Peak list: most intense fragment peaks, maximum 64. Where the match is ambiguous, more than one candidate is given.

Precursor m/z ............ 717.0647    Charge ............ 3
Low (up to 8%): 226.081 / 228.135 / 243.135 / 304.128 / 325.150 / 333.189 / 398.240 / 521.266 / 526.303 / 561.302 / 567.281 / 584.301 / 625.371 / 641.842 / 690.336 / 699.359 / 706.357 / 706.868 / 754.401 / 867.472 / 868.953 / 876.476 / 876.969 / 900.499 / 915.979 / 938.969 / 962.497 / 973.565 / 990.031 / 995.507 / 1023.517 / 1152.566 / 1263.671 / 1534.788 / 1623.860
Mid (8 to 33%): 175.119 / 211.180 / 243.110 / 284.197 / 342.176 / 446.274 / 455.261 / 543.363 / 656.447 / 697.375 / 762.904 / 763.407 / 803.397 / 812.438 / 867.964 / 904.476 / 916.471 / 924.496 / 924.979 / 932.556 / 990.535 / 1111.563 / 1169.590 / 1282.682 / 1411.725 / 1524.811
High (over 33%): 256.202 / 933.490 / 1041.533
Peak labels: {"175.12": "y(1)", "228.14": "internal IN", "243.11": "internal NQ", "243.14": "internal LE", "256.20": "a(2)", "284.20": "b(2)", "333.19": "y(3)", "342.18": "internal NQV", "398.24": "b(3)", "446.27": "y(4)", "455.26": "internal INQV", "521.27": "y(9)++", "526.30": "b(4)", "561.30": "y(5)", "625.37": "b(5)", "641.84": "y(11)++", "690.34": "y(6)", "706.36": "y(12)++", "754.40": "y(13)-NH3++", "762.90": "y(13)++", "763.41": "y(13)++ isotope", "812.44": "y(14)++", "867.47": "y(15)-H2O++", "867.96": "y(15)-NH3++", "876.48": "y(15)++", "904.48": "y(8)", "924.50": "y(16)-H2O++", "924.98": "y(16)-NH3++", "933.49": "y(16)++", "990.03": "y(17)++", "990.54": "y(17)++ isotope", "1023.52": "y(9)-H2O", "1041.53": "y(9)", "1152.57": "y(10)-NH3", "1169.59": "y(10)", "1282.68": "y(11)", "1411.73": "y(12)", "1524.81": "y(13)", "1623.86": "y(14)"}
Putative peptide: [Carbamidomethyl]-LINQVLELQHTLEDLSAR (confidence 0.65)

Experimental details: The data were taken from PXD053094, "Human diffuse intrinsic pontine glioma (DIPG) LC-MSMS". Organism(s): Homo sapiens. Recorded for this sample: material: anti-Flag immunoprecipitate from whole-cell lysate; extract: Flag affinity pull-down, SDS-PAGE gel bands. The enzyme used for digestion was trypsin. Instrument used: Q Exactive HF. Fragmentation used: HCD.